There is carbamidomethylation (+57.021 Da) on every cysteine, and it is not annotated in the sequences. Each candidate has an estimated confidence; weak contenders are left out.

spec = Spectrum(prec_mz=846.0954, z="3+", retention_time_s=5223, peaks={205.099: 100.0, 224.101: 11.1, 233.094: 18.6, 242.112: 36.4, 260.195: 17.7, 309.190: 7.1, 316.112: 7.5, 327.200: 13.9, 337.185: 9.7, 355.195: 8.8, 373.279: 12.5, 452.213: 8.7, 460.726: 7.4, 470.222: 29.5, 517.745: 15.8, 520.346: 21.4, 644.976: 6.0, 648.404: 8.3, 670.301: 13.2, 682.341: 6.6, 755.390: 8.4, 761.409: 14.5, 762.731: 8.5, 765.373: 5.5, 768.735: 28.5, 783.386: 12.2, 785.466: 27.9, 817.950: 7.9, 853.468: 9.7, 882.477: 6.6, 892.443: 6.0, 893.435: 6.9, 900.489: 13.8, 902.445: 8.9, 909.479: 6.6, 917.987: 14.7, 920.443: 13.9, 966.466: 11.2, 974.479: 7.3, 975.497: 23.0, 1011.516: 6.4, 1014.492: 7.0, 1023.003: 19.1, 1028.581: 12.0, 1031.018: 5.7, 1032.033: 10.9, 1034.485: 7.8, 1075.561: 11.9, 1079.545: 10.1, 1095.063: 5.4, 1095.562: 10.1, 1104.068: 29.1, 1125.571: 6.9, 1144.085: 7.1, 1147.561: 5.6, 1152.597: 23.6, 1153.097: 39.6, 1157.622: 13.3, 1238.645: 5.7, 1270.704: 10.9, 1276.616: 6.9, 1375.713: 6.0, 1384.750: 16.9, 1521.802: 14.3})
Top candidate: TMPGSLDEALHNLEKDHQFLLK (99%)
Error: -5.8 ppm | Share of listed intensity explained: 69% | Protein: Glutamine synthetase (glnA, A0A0K2G9R8) | Protein positions: 409-430 | Taxon: Nitrospira moscoviensis | Measured neutral mass: 2535.264 Da | Residues whose order the peaks leave open: T1-M2, S5-L6, L21-K22
Labelled peaks:
a2 205.099
y20^2+ isotope 1153.097
int(PGS) 242.112
int(PGSLD) 470.222
y19^2+ 1104.068
y20^3+ 768.735
y6 785.466
y20^2+ 1152.597
y16^2+ 975.497
y4 520.346
b2 233.094
y2 260.195
y11 1384.750
y15^2+ 917.987
y12^2+ 761.409
y12 1521.802
y7 900.489
y9 1157.622
y3 373.279
y8 1028.581
y18^2+ 1075.561
int(PGS-18) 224.101
y10 1270.704
y19-17^2+ 1095.562
y14^2+ 853.468
int(PGSL) 355.195
y5 648.404
y13^2+ 817.950
int(DEA) 316.112
y20-17^2+ 1144.085
y7-18 882.477
y15-17^2+ 909.479
y19-18^2+ 1095.063

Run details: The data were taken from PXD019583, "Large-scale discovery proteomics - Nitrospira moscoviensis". Biological source: Nitrospira moscoviensis. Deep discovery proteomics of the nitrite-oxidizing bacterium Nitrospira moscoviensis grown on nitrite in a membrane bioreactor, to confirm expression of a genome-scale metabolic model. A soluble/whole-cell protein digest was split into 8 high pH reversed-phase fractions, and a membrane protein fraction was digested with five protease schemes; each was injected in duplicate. Sample conditions: run type: fraction series; strain: M-1; genome: NZ_CP011801.1; material: cells; medium: NOB mineral salts medium with nitrite; setting: membrane bioreactor, steady state; extract: soluble protein fraction, high pH reversed-phase fractionated; fraction: high pH fraction 6. Peptides were generated by digestion with trypsin. The experiment used Q Exactive as its mass spectrometer.